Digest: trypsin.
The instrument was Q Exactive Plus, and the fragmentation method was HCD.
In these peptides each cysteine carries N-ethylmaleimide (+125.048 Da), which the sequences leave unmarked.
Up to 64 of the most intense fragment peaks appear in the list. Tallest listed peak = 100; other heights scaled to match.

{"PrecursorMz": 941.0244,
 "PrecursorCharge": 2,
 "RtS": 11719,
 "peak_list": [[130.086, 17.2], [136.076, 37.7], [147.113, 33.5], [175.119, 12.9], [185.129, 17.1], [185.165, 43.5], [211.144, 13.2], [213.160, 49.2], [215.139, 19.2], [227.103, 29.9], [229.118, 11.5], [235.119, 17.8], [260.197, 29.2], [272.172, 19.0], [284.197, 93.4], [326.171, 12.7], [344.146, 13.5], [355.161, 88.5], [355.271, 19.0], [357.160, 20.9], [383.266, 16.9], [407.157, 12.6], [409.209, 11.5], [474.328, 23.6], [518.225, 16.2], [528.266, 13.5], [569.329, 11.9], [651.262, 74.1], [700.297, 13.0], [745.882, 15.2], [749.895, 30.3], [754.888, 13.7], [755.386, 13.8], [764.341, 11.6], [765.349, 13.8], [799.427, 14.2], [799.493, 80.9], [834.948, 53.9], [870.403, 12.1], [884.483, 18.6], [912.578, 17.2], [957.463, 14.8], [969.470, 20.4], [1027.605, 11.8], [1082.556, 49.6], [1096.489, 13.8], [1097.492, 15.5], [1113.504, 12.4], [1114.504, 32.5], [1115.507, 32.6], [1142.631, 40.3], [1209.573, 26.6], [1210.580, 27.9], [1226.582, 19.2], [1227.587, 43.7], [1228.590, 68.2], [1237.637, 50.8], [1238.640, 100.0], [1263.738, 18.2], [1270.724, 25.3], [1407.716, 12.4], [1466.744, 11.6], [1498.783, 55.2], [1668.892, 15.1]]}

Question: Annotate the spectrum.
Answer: y1+ at 147.113, y2+ at 260.197, y4+ at 474.328, y7+ at 799.493, y8+ at 912.578, y9+ at 1027.605, y10+ at 1142.631, y11+ at 1270.724, y12+ at 1498.783, y12++ at 749.895, y13++ at 799.427, y14+ at 1668.892, y14++ at 834.948, y15++ at 884.483, b2+ at 213.160, b3+ at 284.197, b4+ at 383.266, b8+ at 969.470, b9+ at 1082.556, b12+ at 1407.716, b13++ at 754.888, y1-NH3+ at 130.086, y3-H2O+ at 355.271, b13-H2O++ at 745.882, a2+ at 185.165, int IP at 211.144, int TL at 215.139, int DI at 229.118, int DIP at 326.171, int DDI at 344.146, int CK at 357.160, b13++ M+1 at 755.386

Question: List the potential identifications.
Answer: IVAVCKDDIPLDTLLK, probability 99%

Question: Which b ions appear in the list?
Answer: b2, b3, b4, b8, b9, b12 and b13.

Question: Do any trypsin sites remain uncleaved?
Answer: 1, namely after K6.

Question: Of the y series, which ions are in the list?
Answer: y1, y2, y4, y7, y8, y9, y10, y11, y12, y13, y14 and y15.